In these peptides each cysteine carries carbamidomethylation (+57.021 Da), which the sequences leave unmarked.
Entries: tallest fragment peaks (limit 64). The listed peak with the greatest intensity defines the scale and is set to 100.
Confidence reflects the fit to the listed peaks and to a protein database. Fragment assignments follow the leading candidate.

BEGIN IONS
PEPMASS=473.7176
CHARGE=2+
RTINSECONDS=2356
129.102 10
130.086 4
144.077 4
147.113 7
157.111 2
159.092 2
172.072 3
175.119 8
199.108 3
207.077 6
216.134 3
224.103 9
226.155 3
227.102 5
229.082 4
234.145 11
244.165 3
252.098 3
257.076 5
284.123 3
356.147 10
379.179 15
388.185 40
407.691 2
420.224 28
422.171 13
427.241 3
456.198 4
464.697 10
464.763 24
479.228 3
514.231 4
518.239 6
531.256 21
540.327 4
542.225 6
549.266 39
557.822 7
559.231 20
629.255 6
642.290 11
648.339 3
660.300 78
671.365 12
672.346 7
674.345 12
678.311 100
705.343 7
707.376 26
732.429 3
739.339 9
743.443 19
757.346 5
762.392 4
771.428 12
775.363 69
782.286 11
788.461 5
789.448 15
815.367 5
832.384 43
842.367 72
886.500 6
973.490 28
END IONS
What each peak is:
y1-18 129.102
y1-17 130.086
a2 144.077
y1 147.113
imm. W 159.092
b2 172.072
int. PE-28 199.108
y2-18 216.134
int. PE 227.102
y2 234.145
b3-17 252.098
int. GPE 284.123
int. PEQ(+0.98) 356.147
y6-18^2 379.179
y6^2 388.185
y7-18^2 407.691
y3 420.224
y4-18 531.256
int. PEQ(+0.98)W 542.225
y4 549.266
int. PEQ(+0.98)WS 629.255
y5-18 660.300
y5 678.311
y6-18 757.346
y6 775.363
y7 832.384
First choice: NGPEQ(+0.98)WSK
Assignment confidence: 0.99
Elemental formula: C41H59N11O15 | Explained intensity: 56% | Source protein: Carbonic anhydrase 1 (CA1, P00915) | Location: 12-19 | Protein's organism: Homo sapiens | Neutral mass: 945.421 Da | Order taken from the database: none

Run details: Organism(s): Homo sapiens. Sample conditions: material: synovial tissue biopsy; clinical group: rheumatoid arthritis, lymphoid pathotype; treatment: none (treatment-naive); extract: total proteome. Digest: trypsin. Measured on Q Exactive.